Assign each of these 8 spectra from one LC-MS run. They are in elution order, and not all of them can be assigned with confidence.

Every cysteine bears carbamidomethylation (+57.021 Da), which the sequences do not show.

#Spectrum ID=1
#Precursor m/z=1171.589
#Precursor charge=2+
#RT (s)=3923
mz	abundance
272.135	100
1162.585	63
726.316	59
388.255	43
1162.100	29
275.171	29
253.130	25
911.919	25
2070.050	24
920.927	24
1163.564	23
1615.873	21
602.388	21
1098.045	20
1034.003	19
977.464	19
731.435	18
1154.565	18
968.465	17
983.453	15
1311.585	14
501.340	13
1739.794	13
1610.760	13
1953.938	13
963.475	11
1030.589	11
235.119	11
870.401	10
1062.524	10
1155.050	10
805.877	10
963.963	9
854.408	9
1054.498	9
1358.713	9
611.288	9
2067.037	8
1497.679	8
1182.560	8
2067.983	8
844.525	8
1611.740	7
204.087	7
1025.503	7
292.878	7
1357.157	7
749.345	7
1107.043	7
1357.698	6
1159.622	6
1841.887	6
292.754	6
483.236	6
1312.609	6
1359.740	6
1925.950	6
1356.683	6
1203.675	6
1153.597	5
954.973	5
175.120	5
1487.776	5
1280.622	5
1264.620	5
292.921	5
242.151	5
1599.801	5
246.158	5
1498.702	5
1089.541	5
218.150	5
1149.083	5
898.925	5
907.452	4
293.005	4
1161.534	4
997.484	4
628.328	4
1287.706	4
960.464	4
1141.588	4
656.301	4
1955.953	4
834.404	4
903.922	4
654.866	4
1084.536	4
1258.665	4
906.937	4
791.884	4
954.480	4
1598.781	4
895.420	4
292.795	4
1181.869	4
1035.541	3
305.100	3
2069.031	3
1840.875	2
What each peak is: y2 +AK (218.150) | y3 +G (275.171) | y4 +L (388.255) | y5 +I (501.340) | y6 +T (602.388) | y7 +E (731.435) | y8 +I (844.525) | y9 +W (1030.589) | y10 +E (1159.622) | y11 +Q (1287.706) | y12 +A (1358.713) | y13 +E (1487.776) | y14 +K (1615.873) | y18 (2070.050) | y18++ (1035.541) | b2 +RD (272.135) | b4 +PN (483.236) | b5 +Q (611.288) | b6 +D (726.316) | b7 +K (854.408) | b8 +E (983.453) | b9 +A (1054.498) | b10 +Q (1182.560) | b11 +E (1311.585) | b11++ (656.301) | b12 +W (1497.679) | b12++ (749.345) | b13 +I (1610.760) | b13++ (805.877) | b14 +E (1739.794) | b14++ (870.401) | b15 +T (1840.875) | b15++ (920.927) | b16 +I (1953.938) | b16++ (977.464) | b17 +L (2067.037) | b17++ (1034.003) | b18++ +G (1062.524) | b19++ +A (1098.045) | y17-NH3 (1955.953) | y19-NH3++ (1084.536) | b15-H2O++ (911.919) | b16-H2O++ (968.465) | b17-NH3++ (1025.503) | b19-NH3++ (1089.541) | prec-H2O++ (1162.100) | prec-NH3++ (1162.585) | int(LGA) (242.151) | b15 isotope (1841.887)
Matches:
* RDPNQDKEAQEWIETILGAK isolated at M+1 (99%)
PTMs: none
Elemental formula: C101H161N29O35
Calculated monoisotopic mass: 2340.1710 Da

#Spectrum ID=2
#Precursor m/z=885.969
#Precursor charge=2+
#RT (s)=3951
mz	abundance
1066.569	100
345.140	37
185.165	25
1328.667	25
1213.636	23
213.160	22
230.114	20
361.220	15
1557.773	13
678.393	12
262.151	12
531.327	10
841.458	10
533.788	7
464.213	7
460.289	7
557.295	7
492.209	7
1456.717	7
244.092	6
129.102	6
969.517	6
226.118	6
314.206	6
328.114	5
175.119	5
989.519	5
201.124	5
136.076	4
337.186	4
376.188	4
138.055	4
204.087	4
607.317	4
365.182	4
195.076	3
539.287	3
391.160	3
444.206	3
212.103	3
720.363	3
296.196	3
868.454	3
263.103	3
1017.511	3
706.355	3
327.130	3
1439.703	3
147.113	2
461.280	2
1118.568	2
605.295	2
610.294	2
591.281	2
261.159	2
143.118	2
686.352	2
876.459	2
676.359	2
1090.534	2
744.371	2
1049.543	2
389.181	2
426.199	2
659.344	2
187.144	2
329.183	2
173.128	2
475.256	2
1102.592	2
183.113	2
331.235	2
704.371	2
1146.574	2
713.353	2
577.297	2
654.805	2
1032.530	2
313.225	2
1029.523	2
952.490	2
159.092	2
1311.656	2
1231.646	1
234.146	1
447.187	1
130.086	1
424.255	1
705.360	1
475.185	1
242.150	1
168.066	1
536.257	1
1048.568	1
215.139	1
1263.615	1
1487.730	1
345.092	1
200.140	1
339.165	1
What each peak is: y1 +R (175.119) | y2 +S (262.151) | y3 +V (361.220) | y4 +V (460.289) | y5 +A (531.327) | y6 +F (678.393) | y7 +Y (841.458) | y8 +Q (969.517) | y9 +P (1066.569) | y9++ (533.788) | y10 +F (1213.636) | y10++ (607.317) | y11 +D (1328.667) | y12 +Q (1456.717) | y13 +T (1557.773) | b2 +IV (213.160) | b3 +T (314.206) | b5 +QD (557.295) | b6 +F (704.371) | y8-NH3 (952.490) | y9-H2O (1048.568) | y9-NH3 (1049.543) | y12-NH3 (1439.703) | b3-H2O (296.196) | b4-H2O (424.255) | b5-H2O (539.287) | b6-H2O (686.352) | a2 (185.165) | prec-H2O++ (876.459) | int(VT-CO) (173.128) | int(VT-H2O) (183.113) | int(VT) (201.124) | int(TQ-H2O) (212.103) | int(PQ) (226.118) | int(TQ) (230.114) | int(QD) (244.092) | int(DF) (263.103) | int(TQD-H2O) (327.130) | int(VTQ) (329.183) | int(TQD) (345.140) | int(PQY) (389.181) | int(QDF) (391.160) | int(TQDF) (492.209) | int(PQYFAV) (706.355) | imm(Y) (136.076)
Matches:
* IVTQDFPQYFAVVSR isolated at M+1 (99%)
PTMs: none
Elemental formula: C83H124N20O23
Calculated monoisotopic mass: 1768.9148 Da

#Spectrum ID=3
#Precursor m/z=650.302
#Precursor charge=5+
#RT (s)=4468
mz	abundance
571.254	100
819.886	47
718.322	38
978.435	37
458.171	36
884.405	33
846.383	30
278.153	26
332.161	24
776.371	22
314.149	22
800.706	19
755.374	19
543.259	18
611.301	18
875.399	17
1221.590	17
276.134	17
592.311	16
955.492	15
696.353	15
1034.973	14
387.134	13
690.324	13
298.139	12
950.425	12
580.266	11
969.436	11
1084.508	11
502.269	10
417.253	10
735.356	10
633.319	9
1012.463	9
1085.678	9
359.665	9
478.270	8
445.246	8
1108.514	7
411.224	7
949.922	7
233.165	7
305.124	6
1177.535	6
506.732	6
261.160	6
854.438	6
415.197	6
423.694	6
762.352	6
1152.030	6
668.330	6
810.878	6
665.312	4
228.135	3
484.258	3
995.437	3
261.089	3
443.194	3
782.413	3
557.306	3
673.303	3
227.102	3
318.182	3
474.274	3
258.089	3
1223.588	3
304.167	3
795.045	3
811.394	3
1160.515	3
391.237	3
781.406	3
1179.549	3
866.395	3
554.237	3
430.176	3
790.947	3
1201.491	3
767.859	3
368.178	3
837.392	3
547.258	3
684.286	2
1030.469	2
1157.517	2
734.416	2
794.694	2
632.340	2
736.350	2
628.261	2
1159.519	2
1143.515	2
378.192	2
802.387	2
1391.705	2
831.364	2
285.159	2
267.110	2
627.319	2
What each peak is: y2 +MK (278.153) | y3 +I (391.237) | y4 +S (478.270) | y5 +N (592.311) | y6 +Y (755.374) | y6++ (378.192) | y7 +V (854.438) | y8 +T (955.492) | y10 +HE (1221.590) | y10++ (611.301) | y12 +GI (1391.705) | y12++ (696.353) | y13++ +C (776.371) | y14++ +S (819.886) | y15++ +E (884.405) | y16++ +M (949.922) | y17++ +G (978.435) | y18++ +L (1034.973) | y18+++ (690.324) | y19++ +F (1108.514) | y20++ +S (1152.030) | y21+++ +P (800.706) | b2 +CP (258.089) | b3 +E (387.134) | b4 +A (458.171) | b5 +L (571.254) | b6 +F (718.322) | b7 +Q (846.383) | b9 +PS (1030.469) | b10 +F (1177.535) | y13-NH3++ (767.859) | y14-H2O++ (810.878) | y15-H2O++ (875.399) | y17-H2O++ (969.436) | y20-NH3++ (1143.515) | b9-H2O (1012.463) | b10-H2O (1159.519) | b10-NH3 (1160.515) | a4 (430.176) | a5 (543.259) | int(PE) (227.102) | int(LF-CO) (233.165) | int(ME) (261.089) | int(LF) (261.160) | int(HE) (267.110) | int(FQ) (276.134) | int(PEA) (298.139) | int(PSF-H2O) (314.149) | int(FLG) (318.182) | int(PSF) (332.161) | int(PEAL) (411.224) | int(PSFL) (445.246) | int(PSFLG) (502.269) | y16++ isotope (950.425)
Matches:
* CPEALFQPSFLGMESCGIHETVYNSIMK isolated at M+2 (99%)
PTMs: only the fixed ones
Elemental formula: C142H217N35O44S4
Calculated monoisotopic mass: 3244.4701 Da

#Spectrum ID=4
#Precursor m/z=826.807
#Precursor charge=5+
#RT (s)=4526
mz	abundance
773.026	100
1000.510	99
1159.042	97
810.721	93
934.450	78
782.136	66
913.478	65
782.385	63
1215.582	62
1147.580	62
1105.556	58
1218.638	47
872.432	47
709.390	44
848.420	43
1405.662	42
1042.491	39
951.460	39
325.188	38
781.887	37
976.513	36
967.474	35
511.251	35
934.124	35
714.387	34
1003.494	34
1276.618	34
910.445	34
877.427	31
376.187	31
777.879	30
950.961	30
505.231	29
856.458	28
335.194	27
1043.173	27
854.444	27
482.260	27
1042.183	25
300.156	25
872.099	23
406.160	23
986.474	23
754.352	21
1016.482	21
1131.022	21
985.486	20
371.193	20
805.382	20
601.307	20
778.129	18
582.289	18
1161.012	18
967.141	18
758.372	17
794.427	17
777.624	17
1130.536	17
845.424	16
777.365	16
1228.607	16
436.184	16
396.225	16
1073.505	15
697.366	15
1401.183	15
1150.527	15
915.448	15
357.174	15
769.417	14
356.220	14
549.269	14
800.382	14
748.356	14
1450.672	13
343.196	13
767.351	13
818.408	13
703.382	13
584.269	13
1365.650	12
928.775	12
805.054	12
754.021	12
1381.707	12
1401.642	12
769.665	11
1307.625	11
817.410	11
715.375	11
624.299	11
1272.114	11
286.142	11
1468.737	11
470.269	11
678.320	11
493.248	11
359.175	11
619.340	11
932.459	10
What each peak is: y3 +CEK (436.184) | y4 +L (549.269) | y6 +AQ (748.356) | y12++ (758.372) | y14++ +TH (877.427) | y15++ +F (950.961) | y16++ +M (1016.482) | y17++ +N (1073.505) | y18++ +N (1130.536) | y18+++ (754.021) | y19++ +G (1159.042) | y19+++ (773.026) | y20++ +L (1215.582) | y20+++ (810.721) | y21++ +I (1272.114) | y21+++ (848.420) | y22++ +A (1307.625) | y22+++ (872.099) | y23+++ +D (910.445) | y24+++ +A (934.124) | y25+++ +V (967.141) | y27+++ +PQ (1042.183) | b3 +LLE (356.220) | b5 +MN (601.307) | b6 +L (714.387) | b7 +M (845.424) | b8 +S (932.459) | b9 +A (1003.494) | b11 +PQ (1228.607) | y8-NH3 (967.474) | y19-NH3++ (1150.527) | b5-NH3 (584.269) | b6-NH3 (697.366) | b8-NH3 (915.448) | b9-H2O (985.486) | b9-NH3 (986.474) | b13-NH3 (1381.707) | int(VAD) (286.142) | int(DAI) (300.156) | int(PQV) (325.188) | int(MNL) (359.175) | int(ADAI) (371.193) | int(APQV) (396.225) | int(PQVAD) (511.251) | int(PQVADA) (582.289) | y18+++ isotope (754.352) | y22+++ isotope (872.432) | y24+++ isotope (934.450) | y15++ isotope (951.460)
Matches:
* LLEMNLMSAPQVADAILGNNMFTHYDRPHVAQLCEK isolated at M+3 (98%)
PTMs: only the fixed ones
Elemental formula: C179H284N50O54S4
Calculated monoisotopic mass: 4125.9897 Da

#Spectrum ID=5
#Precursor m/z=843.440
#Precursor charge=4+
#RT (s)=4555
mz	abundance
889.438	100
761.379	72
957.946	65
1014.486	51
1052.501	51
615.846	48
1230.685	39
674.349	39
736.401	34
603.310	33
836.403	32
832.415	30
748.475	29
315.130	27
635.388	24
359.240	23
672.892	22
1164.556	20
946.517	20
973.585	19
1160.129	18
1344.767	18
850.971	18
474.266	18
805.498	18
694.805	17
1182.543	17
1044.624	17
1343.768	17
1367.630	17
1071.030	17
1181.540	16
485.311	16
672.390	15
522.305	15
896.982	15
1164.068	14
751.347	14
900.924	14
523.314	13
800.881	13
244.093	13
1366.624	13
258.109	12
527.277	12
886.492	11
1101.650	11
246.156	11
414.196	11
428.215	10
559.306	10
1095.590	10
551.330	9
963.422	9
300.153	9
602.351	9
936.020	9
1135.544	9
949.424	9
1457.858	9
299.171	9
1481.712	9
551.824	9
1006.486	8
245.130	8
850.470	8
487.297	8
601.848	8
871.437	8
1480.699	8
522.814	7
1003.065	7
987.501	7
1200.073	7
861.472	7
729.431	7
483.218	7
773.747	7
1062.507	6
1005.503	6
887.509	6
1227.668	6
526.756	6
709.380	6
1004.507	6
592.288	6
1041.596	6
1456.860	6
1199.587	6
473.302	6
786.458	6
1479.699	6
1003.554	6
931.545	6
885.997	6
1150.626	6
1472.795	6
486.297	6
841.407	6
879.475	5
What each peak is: no assignments
Matches: no confident match

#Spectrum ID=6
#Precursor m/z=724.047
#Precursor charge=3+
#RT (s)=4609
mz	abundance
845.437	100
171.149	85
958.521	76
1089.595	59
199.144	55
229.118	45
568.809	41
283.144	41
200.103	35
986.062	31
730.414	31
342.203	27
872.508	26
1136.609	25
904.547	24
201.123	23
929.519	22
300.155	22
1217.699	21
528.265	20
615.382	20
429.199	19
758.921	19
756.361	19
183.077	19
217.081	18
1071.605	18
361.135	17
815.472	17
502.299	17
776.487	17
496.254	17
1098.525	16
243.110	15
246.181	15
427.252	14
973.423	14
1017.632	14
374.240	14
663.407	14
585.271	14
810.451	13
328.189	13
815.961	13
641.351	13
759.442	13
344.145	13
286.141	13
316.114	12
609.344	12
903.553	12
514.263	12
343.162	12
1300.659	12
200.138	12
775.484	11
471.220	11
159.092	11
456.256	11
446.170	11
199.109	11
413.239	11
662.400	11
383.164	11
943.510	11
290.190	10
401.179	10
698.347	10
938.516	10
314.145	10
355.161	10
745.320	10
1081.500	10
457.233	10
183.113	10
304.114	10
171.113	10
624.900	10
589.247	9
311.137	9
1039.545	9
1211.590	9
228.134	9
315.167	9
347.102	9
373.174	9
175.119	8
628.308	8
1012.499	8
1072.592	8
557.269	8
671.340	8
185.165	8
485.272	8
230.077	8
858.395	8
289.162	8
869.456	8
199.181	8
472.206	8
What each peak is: y2 +VK (246.181) | y3 +Q (374.240) | y4 +Q (502.299) | y5 +L (615.382) | y6 +D (730.414) | y7 +D (845.437) | y8 +L (958.521) | y9 +L (1071.605) | b2 +AQ (200.103) | b3 +N (314.145) | b4 +S (401.179) | b5 +I (514.263) | b6 +N (628.308) | b7 +Q (756.361) | b8 +L (869.456) | b10 +DN (1098.525) | y4-NH3 (485.272) | b2-NH3 (183.077) | b4-H2O (383.164) | b5-H2O (496.254) | b10-NH3 (1081.500) | int(NSI) (315.167) | int(LLD) (342.203) | int(LDN) (343.162) | int(LDD) (344.145) | int(LLDD) (457.233) | int(NQLD) (471.220) | int(DDLQ) (472.206)
Matches:
* AQNSINQLDNLLDDLQQVK isolated at M+1 (99%)
PTMs: none
Elemental formula: C91H153N27O34
Calculated monoisotopic mass: 2168.1073 Da

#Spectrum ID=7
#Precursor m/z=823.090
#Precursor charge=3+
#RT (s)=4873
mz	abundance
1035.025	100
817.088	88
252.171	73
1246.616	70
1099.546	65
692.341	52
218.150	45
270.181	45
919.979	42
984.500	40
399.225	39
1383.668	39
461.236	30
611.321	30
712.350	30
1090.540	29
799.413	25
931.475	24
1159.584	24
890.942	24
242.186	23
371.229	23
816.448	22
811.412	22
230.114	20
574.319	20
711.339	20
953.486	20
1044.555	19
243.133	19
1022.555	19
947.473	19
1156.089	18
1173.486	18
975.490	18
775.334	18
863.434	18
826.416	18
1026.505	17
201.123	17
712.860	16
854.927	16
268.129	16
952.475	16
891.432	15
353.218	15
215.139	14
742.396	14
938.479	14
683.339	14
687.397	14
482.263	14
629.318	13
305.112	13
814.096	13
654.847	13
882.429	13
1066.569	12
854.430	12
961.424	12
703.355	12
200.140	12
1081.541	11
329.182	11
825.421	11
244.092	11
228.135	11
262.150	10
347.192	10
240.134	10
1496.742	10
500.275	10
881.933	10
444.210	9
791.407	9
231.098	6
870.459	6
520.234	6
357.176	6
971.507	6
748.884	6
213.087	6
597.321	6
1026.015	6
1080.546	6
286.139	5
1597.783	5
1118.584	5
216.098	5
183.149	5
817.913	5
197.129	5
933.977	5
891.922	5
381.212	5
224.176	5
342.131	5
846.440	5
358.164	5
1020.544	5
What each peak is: y2 +AK (218.150) | y3 +E (347.192) | y4 +N (461.236) | y5 +L (574.319) | y6 +L (687.397) | y7 +E (816.448) | y8 +D (931.475) | y9 +L (1044.555) | y10 +D (1159.584) | y11 +S (1246.616) | y12 +H (1383.668) | y12++ (692.341) | y13 +L (1496.742) | y13++ (748.884) | y14++ +T (799.413) | y15++ +Q (863.434) | y16++ +L (919.979) | y17++ +E (984.500) | y18++ +T (1035.025) | y19++ +E (1099.546) | y20++ +L (1156.089) | b2 +[Formyl]-KL (270.181) | b3 +E (399.225) | b4 +T (500.275) | b5 +E (629.318) | b6 +L (742.396) | b7 +Q (870.459) | b8 +T (971.507) | b10++ +LH (611.321) | b11++ +S (654.847) | b12++ +D (712.350) | b14++ +LD (826.416) | b15++ +E (890.942) | b16++ +L (947.473) | y2-H2O (200.140) | y2-NH3 (201.123) | y3-H2O (329.182) | y4-NH3 (444.210) | y12-H2O++ (683.339) | y15-H2O++ (854.430) | y15-NH3++ (854.927) | y17-H2O++ (975.490) | y18-H2O++ (1026.015) | y18-NH3++ (1026.505) | y19-H2O++ (1090.540) | b2-H2O (252.171) | b3-H2O (381.212) | b4-H2O (482.263) | b8-H2O (953.486) | b9-H2O (1066.569) | b12-H2O++ (703.355) | b15-H2O++ (881.933) | b15-NH3++ (882.429) | b16-H2O++ (938.479) | a2 (242.186) | a3 (371.229) | prec-H2O+++ (817.088) | int(TL-H2O) (197.129) | int(ET-H2O) (213.087) | int(TL) (215.139) | int(NE-CO) (216.098) | int(LN) (228.135) | int(QT) (230.114) | int(ET) (231.098) | int(LE) (243.133) | int(NE) (244.092) | int(LNE) (357.176) | int(LDE) (358.164)
Matches:
* [Formyl]-KLETELQTLHSDLDELLNEAK (90%)
PTMs: formylation on the N-terminus
Elemental formula: C106H175N27O40
Calculated monoisotopic mass: 2466.2490 Da

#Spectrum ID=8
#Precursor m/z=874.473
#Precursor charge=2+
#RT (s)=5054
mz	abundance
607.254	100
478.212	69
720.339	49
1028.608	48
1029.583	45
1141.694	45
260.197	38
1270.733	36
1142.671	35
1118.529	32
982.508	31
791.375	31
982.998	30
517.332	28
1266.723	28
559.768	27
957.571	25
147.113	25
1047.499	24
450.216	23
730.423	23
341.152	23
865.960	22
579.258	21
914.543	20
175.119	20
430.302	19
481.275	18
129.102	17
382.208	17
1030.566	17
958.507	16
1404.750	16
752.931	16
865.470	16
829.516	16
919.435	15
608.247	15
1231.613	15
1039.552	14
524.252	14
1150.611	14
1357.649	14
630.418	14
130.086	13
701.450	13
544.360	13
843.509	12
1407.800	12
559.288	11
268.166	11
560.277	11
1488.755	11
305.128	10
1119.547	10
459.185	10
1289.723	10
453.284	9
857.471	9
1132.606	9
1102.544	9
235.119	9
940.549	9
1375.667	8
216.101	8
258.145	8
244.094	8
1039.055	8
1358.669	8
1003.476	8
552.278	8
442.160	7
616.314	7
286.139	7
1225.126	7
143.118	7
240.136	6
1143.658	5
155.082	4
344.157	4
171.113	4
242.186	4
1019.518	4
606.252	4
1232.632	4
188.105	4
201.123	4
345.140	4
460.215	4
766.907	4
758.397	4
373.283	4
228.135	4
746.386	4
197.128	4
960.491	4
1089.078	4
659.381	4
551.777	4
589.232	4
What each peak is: no assignments
Matches: no confident match

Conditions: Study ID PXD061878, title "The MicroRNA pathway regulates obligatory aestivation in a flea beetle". Taxonomy: Psylliodes chrysocephalus. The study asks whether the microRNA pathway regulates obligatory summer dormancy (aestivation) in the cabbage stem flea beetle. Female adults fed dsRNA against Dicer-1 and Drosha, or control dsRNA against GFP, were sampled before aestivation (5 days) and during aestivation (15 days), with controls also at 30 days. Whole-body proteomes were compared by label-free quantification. Sample conditions: material: whole body, adult females (pool of 4). The enzyme used for digestion was trypsin. Recorded with HCD fragmentation (instrument: Q Exactive).